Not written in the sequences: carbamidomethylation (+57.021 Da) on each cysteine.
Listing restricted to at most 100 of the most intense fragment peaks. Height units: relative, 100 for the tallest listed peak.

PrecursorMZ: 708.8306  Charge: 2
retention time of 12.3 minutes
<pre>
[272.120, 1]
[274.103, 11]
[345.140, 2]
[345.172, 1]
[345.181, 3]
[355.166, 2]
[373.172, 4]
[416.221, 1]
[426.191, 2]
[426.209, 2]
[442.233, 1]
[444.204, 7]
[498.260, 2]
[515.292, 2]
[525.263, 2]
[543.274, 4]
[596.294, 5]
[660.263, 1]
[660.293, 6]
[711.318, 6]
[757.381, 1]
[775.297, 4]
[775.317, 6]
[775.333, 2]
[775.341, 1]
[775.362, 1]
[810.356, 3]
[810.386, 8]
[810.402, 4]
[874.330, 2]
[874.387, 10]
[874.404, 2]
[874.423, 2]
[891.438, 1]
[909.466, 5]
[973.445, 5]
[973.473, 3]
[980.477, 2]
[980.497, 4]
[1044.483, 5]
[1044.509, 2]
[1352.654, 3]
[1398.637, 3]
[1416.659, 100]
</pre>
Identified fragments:
- 660.293: y6
- 775.317: y7
- 874.387: y8
- 973.445: y9
- 1044.483: y10
- 274.103: b3
- 373.172: b4
- 444.204: b5
- 543.274: b6
- 757.381: b8
- 596.294: y6-CH4SO
- 711.318: y7-CH4SO
- 810.386: y8-CH4SO
- 980.497: y10-CH4SO
- 355.166: b4-H2O
- 426.191: b5-H2O
- 525.263: b6-H2O
- 1416.659: p
Top hit: TGDVAVVDGSGM(ox)HR [90%]
Modifications: oxidation on M12
Formula: C56H93N19O22S
Theoretical neutral mass: 1415.6463 Da
Error: +0.2 ppm
Matched intensity: 77%
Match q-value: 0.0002
Measured neutral mass: 1415.647 Da

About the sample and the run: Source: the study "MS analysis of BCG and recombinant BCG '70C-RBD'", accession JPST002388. Proteins were proteolysed with trypsin. These spectra were measured on TripleTOF 5600.